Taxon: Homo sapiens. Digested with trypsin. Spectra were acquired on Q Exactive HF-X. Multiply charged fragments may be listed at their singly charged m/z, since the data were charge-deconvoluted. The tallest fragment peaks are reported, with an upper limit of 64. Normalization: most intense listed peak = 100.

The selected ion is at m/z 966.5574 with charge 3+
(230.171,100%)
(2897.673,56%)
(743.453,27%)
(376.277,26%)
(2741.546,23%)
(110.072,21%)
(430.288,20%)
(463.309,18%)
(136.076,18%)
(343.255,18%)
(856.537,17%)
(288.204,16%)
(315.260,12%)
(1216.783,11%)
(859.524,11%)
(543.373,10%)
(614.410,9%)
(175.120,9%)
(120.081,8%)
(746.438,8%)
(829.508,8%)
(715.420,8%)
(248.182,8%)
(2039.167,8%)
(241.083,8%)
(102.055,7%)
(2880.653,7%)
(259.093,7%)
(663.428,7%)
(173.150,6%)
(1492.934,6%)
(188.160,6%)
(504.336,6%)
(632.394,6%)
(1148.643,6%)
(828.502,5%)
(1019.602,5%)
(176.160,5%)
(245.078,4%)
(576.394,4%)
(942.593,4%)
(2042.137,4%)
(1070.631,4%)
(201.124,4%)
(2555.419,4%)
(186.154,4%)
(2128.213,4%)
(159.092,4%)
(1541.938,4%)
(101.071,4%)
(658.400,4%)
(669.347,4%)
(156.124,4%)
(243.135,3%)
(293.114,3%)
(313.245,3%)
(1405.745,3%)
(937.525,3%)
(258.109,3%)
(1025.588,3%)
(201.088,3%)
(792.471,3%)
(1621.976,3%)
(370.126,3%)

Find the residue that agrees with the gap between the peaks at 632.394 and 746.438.
The gap amounts to 114.044; the matching residue is asparagine (N) at residue mass 114.043.

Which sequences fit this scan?
[TMT6plex]-LSLAEIYEQEYIK[TMT6plex]LNQQK[TMT6plex]
Probability: 0.99

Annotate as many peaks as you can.
immonium Q (101.071), immonium E (102.055), immonium Y (136.076), intact tag (230.171), a1 (315.260), b1 (343.255), y1 (376.277), b2 (430.288), y2 (504.336), b3 (543.373), b4 (614.410), y3 (632.394), b5 (743.453), y4 (746.438), b6 (856.537), y5 (859.524), b7 (1019.602), b8 (1148.643), y6 (1216.783), b10 (1405.745), y8 (1492.934), y9 (1621.976), b13 (2039.167), y12 (2042.137), y17 (2555.419), precursor (2897.673)

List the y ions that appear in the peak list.
y1, y2, y3, y4, y5, y6, y8, y9, y12 and y17.

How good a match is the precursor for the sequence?
The theoretical value, m/z 966.5579, yields a relative error of -0.5 ppm.